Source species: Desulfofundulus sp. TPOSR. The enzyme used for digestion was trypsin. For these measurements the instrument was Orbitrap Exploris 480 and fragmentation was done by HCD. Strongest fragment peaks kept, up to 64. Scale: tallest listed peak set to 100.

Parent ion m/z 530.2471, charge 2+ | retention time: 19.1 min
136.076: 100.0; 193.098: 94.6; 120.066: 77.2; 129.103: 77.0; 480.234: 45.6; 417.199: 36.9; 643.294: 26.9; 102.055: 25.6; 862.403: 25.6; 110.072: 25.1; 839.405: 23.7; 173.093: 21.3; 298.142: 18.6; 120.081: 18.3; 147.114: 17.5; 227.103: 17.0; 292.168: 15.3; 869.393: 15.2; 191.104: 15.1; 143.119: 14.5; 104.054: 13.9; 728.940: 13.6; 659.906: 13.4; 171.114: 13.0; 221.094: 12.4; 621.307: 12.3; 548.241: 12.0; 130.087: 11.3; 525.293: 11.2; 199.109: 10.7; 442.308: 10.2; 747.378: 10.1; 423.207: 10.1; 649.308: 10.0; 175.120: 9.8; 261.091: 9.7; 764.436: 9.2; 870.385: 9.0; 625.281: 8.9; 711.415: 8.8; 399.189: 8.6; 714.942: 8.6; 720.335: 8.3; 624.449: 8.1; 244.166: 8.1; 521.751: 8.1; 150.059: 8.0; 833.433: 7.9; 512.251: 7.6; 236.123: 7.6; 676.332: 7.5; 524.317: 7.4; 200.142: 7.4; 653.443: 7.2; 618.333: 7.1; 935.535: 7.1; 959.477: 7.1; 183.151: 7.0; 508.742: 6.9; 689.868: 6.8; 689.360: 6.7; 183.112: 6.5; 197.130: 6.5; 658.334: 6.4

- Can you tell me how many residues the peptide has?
  A total of 9 residues.

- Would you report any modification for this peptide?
  No modification to report.

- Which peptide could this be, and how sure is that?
  GYYKMPEAT [0.99]

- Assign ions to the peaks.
  120.066 y_1+, 191.104 y_2+, 417.199 y_4+, 548.241 y_5+, 676.332 y_6+, 839.405 y_7+, 221.094 b_2+, 512.251 b_4+, 643.294 b_5+, 869.393 b_7+, 102.055 y_1-H2O+, 173.093 y_2-H2O+, 399.189 y_4-H2O+, 658.334 y_6-H2O+, 625.281 b_5-H2O+, 193.098 a_2+, 199.109 internal PE-CO, 227.103 internal PE, 292.168 internal YK, 298.142 internal PEA, 423.207 internal YKM, 104.054 immonium M, 136.076 immonium Y